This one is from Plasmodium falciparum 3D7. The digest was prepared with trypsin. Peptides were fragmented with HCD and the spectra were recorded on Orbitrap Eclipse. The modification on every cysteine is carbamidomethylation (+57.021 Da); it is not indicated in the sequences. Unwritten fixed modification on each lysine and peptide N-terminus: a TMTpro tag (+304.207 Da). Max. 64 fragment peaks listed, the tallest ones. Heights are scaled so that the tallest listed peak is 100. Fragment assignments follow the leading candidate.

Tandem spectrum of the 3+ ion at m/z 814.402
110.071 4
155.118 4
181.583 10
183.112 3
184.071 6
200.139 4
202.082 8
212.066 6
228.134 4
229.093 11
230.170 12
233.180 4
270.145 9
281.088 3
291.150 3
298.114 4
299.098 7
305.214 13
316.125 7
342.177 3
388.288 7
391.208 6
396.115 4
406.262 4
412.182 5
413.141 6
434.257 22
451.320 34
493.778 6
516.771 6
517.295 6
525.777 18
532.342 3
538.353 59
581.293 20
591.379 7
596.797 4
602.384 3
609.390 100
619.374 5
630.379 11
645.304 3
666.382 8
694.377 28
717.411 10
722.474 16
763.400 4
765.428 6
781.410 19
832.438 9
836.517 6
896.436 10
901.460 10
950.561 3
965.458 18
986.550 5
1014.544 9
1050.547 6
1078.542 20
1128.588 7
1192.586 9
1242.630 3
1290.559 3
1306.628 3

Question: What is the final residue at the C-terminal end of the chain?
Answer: K = lysine.

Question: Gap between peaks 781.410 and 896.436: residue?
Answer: Spacing 115.026 -> aspartate (D), residue mass 115.027.

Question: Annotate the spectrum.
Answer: 451.320 is y1 +K; 538.353 is y2 +S; 609.390 is y3 +A; 722.474 is y4 +I; 836.517 is y5 +N; 950.561 is y6 +N; 434.257 is b1 +E; 581.293 is b2 +M[Oxidation]; 694.377 is b3 +L; 781.410 is b4 +S; 896.436 is b5 +D; 1290.559 is b8 +S[Phospho]LN; 591.379 is y3-H2O; 517.295 is b2-CH4SO; 630.379 is b3-CH4SO; 717.411 is b4-CH4SO; 763.400 is b4-H2O; 832.438 is b5-CH4SO; 965.458 is b6-H3PO4; 1078.542 is b7-H3PO4; 1192.586 is b8-H3PO4; 1306.628 is b9-H3PO4; 406.262 is a1; 666.382 is a3; 184.071 is int NS-H2O; 200.139 is int LN-CO; 202.082 is int NS; 228.134 is int LN; 229.093 is int NN; 281.088 is int S[Phospho]L; 298.114 is int NNS-H2O; 316.125 is int NNS; 342.177 is int LNN; 396.115 is int DS[Phospho]L; 305.214 is cleaved tag

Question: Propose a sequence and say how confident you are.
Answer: EM[Oxidation]LSDS[Phospho]LNNSNNIASK
Confidence: 99%

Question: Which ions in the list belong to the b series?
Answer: b1, b2, b3, b4, b5 and b8.

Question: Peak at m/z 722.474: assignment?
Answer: For m/z 722.474, the assignment is y4: the last 4 residues (IASK), charge 1+.

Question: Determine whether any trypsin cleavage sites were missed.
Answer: None were missed.

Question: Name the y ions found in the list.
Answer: y1, y2, y3, y4, y5 and y6.